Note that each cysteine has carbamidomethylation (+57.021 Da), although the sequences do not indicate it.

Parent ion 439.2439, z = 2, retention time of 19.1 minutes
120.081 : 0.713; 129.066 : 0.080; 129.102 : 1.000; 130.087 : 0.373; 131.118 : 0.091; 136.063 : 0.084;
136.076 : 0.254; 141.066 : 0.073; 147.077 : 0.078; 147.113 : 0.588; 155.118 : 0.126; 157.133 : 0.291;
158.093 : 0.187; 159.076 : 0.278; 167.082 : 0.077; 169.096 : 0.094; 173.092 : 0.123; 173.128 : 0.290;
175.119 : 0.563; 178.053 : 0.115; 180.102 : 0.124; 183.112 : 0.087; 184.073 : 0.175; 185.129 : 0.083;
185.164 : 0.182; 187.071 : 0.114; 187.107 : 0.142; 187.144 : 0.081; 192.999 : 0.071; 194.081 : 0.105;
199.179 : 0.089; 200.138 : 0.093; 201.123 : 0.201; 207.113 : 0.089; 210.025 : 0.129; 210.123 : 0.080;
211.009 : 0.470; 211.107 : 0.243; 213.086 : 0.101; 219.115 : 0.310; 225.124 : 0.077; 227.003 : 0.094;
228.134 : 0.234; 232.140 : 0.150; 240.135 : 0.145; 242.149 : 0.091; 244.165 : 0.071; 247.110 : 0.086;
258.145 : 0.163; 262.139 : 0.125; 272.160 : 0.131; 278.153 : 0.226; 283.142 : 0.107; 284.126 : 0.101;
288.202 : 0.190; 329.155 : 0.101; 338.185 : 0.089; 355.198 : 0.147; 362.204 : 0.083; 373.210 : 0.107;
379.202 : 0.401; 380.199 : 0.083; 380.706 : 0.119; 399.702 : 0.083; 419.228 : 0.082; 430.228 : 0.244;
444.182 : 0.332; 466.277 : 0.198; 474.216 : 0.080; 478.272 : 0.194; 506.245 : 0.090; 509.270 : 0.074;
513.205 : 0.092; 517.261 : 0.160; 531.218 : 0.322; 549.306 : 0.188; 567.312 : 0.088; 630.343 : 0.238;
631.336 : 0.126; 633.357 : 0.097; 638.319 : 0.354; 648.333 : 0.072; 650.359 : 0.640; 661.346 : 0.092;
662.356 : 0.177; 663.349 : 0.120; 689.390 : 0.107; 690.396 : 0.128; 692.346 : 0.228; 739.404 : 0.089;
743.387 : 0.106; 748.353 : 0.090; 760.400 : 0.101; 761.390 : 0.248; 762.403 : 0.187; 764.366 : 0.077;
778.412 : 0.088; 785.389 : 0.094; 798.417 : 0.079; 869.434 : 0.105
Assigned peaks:
| m/z | ion |
|---|---|
| 147.11 | y1 +K |
| 278.15 | y2 +M |
| 379.20 | y3 +T |
| 478.27 | y4 +V |
| 549.31 | y5 +A |
| 650.36 | y6 +T |
| 778.41 | y7 +Q |
| 228.13 | b2 +VQ |
| 129.10 | y1-18 |
| 130.09 | y1-17 |
| 760.40 | y7-18 |
| 761.39 | y7-17 |
| 380.71 | y7-18^2 |
| 210.12 | b2-18 |
| 211.11 | b2-17 |
| 200.14 | a2 |
| 272.16 | int TAV |
| 373.21 | int TAVT |
Putative IDs:
1. VQTAVTMK: secure
Elemental formula: C37H68N10O12S | Calculated monoisotopic mass: 876.4739 Da | Explained intensity: 29% | Observed mass: 876.473 Da

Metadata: The specimen is from Homo sapiens. enzyme=trypsin. The mass spectrometer used was Q Exactive HF, with HCD as the fragmentation method.